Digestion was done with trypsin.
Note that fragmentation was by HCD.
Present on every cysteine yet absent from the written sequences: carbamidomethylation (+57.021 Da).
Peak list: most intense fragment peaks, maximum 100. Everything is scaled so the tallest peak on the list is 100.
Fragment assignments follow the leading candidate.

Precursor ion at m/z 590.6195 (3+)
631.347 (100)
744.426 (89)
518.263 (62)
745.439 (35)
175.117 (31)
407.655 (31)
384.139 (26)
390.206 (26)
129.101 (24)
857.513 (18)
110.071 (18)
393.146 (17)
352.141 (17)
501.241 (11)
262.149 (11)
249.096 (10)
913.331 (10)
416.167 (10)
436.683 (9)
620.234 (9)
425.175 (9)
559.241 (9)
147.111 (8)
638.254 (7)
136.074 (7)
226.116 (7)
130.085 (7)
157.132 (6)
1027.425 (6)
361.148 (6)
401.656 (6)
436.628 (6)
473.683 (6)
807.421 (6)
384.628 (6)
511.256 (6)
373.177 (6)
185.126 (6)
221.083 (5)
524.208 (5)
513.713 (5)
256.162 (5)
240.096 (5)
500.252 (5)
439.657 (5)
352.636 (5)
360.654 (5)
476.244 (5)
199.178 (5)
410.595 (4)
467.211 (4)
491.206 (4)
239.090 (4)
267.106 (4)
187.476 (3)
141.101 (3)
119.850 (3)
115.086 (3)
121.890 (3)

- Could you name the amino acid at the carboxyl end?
  R, arginine.

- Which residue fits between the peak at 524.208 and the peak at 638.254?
  The interval measures 114.046 and matches asparagine (N), residue mass 114.043.

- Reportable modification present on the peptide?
  Yes, it is modified: oxidation on M6.

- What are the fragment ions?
  631.347 → y5
744.426 → y6
518.263 → y4
175.117 → y1
384.139 → b6-18^2+
390.206 → y3
857.513 → y7
110.071 → imm. H
393.146 → b6^2+
501.241 → y4-17
262.149 → y2
249.096 → b2-18
913.331 → b7
620.234 → b5-18
638.254 → b5
384.628 → b6-17^2+
373.177 → y3-17
524.208 → b4
513.713 → b8^2+
500.252 → y4-18
267.106 → b2

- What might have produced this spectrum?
  * EHEQNM[+15.9949]QLLLQQSR - 99%

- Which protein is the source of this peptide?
  Kinesin-like protein KIF7 (KIF7, Q2M1P5), residues 1159 to 1172.

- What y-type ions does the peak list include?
  y1, y2, y3, y4, y5, y6 and y7.

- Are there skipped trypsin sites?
  No site was missed.

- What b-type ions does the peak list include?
  b2, b4, b5, b6, b7 and b8.